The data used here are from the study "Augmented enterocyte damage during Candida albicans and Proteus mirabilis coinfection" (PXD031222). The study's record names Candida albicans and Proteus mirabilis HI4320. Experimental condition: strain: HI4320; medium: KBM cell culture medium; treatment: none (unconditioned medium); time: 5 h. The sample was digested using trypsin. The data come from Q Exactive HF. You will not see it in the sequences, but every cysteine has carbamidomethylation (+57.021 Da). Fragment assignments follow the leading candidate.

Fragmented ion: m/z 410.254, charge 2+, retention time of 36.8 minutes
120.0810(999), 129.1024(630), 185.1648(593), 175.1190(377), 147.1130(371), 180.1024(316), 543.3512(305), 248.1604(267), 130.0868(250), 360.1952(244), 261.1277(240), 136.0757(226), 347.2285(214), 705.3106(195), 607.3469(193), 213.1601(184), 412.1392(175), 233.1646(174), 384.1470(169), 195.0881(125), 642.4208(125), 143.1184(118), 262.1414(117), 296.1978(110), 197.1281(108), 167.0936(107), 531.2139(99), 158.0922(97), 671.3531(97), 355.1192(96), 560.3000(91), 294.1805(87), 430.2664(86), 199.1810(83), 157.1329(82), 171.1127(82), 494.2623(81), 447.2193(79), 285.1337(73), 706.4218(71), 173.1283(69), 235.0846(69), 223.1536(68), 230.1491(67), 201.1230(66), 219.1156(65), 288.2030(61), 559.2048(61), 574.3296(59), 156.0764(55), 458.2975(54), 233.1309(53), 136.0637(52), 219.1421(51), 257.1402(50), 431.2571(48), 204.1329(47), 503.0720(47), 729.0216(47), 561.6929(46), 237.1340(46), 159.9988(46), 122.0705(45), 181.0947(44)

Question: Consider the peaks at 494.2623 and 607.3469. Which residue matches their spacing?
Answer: Observed difference: 113.0846. Matching residue: leucine or isoleucine (L/I). Residue mass: 113.0841.

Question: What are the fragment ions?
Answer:
ion	m/z
y1-H2O	129.10
y1-NH3	130.09
y1	147.11
a2	185.16
b2	213.16
y2-H2O	230.15
y2	248.16
y3	347.23
internal VIM[Oxidation]	360.20
y4-CH4SO	430.27
y4	494.26
y5-CH4SO	543.35
y5	607.35
y6-CH4SO	642.42
y6	706.42

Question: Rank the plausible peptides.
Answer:
- IVIM[Oxidation]VTK - almost certain, 99%

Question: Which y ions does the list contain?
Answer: y1, y2, y3, y4, y5 and y6.